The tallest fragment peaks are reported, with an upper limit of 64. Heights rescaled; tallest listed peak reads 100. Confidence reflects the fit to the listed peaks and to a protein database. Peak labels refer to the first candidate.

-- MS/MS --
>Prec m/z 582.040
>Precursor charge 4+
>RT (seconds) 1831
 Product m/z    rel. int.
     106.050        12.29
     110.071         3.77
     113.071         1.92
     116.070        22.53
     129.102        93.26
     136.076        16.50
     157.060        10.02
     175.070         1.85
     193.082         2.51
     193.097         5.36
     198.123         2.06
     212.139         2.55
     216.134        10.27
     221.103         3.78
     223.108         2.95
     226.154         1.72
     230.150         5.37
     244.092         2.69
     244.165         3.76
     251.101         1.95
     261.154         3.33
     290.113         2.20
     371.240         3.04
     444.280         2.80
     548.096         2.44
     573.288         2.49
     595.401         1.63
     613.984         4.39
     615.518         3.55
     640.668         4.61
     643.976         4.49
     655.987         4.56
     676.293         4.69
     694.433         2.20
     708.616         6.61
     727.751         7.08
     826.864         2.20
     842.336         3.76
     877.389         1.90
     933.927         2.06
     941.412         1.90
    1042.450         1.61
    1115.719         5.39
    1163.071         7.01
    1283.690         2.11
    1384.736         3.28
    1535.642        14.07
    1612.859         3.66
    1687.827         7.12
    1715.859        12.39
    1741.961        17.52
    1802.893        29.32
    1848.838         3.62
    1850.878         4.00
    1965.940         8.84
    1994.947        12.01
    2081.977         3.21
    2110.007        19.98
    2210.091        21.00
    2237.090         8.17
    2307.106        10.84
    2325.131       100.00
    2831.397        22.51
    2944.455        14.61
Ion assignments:
110.07,Imm-H
116.07,y1
136.08,Imm-Y
198.12,b2-H2O
216.13,b2
226.15,y2-H2O
244.17,y2
444.28,y4
655.99,y18+++
826.86,b16++
842.34,b8
877.39,b17++
941.41,b9
1042.45,b10
1163.07,prec++
1283.69,y12
1384.74,y13
1535.64,b15-H2O
1612.86,y15
1715.86,y16
1802.89,y17
1965.94,y18
2081.98,b20
2110.01,y20
2210.09,b21
2325.13,prec
Best match: SKGSYSCEVTHEGSTVTKTVKP
Confidence: 0.99
Mods: none; Monoisotopic mass: 2324.1318 Da; Bonds covered: 13 of 21; Precursor neutral mass: 2324.131 Da; Order not fixed by the main ion series: S1-K2, G3-S4, H11-V16, T19-V20

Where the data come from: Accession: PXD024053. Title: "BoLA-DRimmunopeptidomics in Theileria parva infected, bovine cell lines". The sample was sourced from Bos taurus. Note that the peptides were measured with no protease digestion.